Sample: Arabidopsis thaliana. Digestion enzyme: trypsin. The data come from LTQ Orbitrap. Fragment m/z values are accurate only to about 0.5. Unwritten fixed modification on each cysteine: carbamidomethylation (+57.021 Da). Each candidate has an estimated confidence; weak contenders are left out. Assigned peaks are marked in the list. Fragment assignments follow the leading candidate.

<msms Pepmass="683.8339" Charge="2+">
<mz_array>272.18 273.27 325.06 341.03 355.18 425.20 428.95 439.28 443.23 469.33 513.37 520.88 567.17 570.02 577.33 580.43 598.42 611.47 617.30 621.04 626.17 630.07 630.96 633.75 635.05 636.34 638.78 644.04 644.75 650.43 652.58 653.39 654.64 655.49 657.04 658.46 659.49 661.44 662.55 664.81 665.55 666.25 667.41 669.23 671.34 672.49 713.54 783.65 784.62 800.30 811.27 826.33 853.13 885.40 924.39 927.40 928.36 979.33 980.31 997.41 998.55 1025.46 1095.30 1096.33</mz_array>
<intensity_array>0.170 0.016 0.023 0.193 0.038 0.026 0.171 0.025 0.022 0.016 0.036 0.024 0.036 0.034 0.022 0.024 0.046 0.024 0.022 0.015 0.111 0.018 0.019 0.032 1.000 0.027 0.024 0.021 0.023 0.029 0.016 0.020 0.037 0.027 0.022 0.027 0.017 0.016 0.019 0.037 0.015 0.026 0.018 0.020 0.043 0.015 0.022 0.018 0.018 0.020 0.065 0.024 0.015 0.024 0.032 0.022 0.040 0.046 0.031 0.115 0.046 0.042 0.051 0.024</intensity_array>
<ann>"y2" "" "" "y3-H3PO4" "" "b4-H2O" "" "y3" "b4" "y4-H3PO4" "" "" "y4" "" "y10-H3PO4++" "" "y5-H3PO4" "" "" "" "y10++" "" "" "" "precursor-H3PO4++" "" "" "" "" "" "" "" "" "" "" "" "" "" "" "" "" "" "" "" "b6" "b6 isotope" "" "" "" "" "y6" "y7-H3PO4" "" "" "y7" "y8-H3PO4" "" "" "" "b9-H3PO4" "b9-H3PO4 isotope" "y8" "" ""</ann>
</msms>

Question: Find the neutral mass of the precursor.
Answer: 1365.653 Da [(m/z − 1.00728) × 2].

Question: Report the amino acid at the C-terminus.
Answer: Residue: arginine (R).

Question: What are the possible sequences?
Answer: DLLTLDEKS[+79.9663]PR
Est. probability: 99%

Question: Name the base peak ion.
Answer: The signal at m/z 635.05 corresponds to precursor-H3PO4++, namely the whole peptide after loss of phosphoric acid.

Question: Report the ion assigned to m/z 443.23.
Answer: The peak at m/z 443.23 is b4: the first 4 residues (DLLT), charge 1+.

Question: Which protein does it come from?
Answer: Small ribosomal subunit protein uS4z (RPS9B, Q9LXG1), residues 60 to 70 (shared; other genes: 1).